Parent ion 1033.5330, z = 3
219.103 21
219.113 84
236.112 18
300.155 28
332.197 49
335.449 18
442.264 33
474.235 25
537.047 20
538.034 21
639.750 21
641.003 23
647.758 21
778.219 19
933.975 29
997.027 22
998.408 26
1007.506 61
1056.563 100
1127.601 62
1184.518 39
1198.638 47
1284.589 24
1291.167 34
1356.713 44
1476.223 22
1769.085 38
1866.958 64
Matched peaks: 1056.563 is y11, 1127.601 is y12 +A, 1198.638 is y13 +A, 1356.713 is y15 +SA, 1866.958 is y21, 933.975 is y21(2+), 1291.167 is y29(2+), 219.113 is b2 +AF, 332.197 is b3 +L, 300.155 is internal LAD, 474.235 is internal PSAFA
Call: AFLADPSAFAVAAPAAAAESAAAPAAAAAKEEAK (weak, 60%)
Observed mass: 3097.577 Da

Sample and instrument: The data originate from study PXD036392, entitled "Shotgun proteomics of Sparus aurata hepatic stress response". Taxon: Sparus aurata. Sample conditions: material: liver; trial: overcrowding; time: 54 days. The enzyme used for digestion was trypsin. Instrument of acquisition: Q Exactive.